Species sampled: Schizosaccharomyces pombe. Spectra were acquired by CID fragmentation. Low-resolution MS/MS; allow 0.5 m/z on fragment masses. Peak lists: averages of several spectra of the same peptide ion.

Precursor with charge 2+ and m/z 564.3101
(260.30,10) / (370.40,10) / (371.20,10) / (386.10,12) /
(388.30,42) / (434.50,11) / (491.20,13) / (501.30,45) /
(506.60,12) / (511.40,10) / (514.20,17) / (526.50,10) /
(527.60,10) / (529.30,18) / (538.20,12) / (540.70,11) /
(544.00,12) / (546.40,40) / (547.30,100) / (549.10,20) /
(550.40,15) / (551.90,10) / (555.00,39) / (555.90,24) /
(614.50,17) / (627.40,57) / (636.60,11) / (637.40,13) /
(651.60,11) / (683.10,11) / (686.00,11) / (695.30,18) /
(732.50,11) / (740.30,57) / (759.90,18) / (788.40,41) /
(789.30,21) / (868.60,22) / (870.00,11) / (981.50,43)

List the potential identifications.
C[Pyro-carbamidomethyl]IEQLIQIK
Posterior probability: 99%
Also possible: n/a

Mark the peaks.
b6 (740.30) | b5 (627.40) | y4 (501.30) | b8 (981.50) | y3 (388.30) | p-H2O(2+) (555.00) | b4 (514.20) | y5 (614.50) | b3 (386.10) | y3-NH3 (371.20) | y2 (260.30)

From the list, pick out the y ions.
y2, y3, y4 and y5.

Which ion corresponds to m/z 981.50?
The ion b8 accounts for m/z 981.50: the first 8 residues (CIEQLIQI), charge 1+.

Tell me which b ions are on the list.
b3, b4, b5, b6 and b8.